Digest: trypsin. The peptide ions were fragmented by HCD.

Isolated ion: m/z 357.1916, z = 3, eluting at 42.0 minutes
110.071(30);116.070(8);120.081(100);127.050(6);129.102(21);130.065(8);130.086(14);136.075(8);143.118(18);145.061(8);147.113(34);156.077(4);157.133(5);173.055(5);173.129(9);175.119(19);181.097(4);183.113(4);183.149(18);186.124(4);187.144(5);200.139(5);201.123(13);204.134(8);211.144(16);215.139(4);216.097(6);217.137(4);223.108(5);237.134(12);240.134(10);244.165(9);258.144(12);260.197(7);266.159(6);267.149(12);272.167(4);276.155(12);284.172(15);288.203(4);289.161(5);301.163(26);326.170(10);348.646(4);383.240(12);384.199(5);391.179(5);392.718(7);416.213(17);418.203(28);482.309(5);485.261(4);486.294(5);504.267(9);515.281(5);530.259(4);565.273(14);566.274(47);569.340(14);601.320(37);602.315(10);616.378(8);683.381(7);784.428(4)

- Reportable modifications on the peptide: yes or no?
  No modifications to list.

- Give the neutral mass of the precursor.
  Evaluating 3 × (m/z − 1.00728) gives 1068.553 Da.

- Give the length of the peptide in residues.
  Residues: 10.

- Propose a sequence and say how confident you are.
  - DGLTNSVVHK, 0.99

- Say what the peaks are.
  imm. H at 110.071; y1-18 at 129.102; y1-17 at 130.086; a2 at 145.061; y1 at 147.113; b2 at 173.055; a3 at 258.144; y2-18 at 266.159; y2 at 284.172; y3 at 383.240; y7^2 at 392.718; internal LTNS at 416.213; y4 at 482.309; y5 at 569.340; y6 at 683.381; y7 at 784.428

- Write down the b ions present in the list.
  b2.

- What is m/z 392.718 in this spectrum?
  Peak at m/z 392.718, assigned y7^2: the last 7 residues (TNSVVHK), charge 2+.